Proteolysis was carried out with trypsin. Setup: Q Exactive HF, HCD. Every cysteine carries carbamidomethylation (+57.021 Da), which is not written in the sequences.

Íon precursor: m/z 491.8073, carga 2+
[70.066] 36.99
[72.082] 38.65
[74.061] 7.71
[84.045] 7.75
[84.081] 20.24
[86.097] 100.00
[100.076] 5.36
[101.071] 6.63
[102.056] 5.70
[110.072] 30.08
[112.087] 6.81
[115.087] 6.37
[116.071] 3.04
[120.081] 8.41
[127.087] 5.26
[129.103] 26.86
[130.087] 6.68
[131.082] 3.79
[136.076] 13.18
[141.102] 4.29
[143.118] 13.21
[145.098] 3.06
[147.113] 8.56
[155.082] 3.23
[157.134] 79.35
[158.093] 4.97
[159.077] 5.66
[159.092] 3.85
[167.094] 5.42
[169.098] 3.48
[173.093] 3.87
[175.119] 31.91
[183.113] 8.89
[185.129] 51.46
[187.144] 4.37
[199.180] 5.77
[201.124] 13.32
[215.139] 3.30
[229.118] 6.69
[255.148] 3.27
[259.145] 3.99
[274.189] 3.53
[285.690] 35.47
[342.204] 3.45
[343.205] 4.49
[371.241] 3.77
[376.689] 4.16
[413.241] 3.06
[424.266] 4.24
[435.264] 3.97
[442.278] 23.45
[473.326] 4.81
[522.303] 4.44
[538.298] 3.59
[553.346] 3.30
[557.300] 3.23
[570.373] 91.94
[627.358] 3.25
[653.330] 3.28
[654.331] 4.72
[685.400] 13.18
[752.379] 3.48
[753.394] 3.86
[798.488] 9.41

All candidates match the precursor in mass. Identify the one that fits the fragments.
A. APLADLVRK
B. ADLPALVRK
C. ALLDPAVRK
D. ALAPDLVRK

The answer is C, ALLDPAVRK.

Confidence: very strong
Peak labels:
m/z 70.066: P immonium
m/z 72.082: V immonium
m/z 84.081: K-NH3 immonium
m/z 86.097: L/I immonium
m/z 112.087: R-NH3 immonium
m/z 129.103: y1-H2O+
m/z 130.087: y1-NH3+
m/z 141.102: internal-PA-CO
m/z 147.113: y1+
m/z 157.134: a2+
m/z 169.098: internal-PA
m/z 185.129: b2+
m/z 201.124: internal-LD-CO
m/z 229.118: internal-LD
m/z 285.690: y5++
m/z 342.204: internal-LLD
m/z 343.205: y6++
m/z 413.241: b4+
m/z 424.266: internal-PAVR
m/z 473.326: y4+
m/z 553.346: y5-NH3+
m/z 570.373: y5+
m/z 685.400: y6+
m/z 798.488: y7+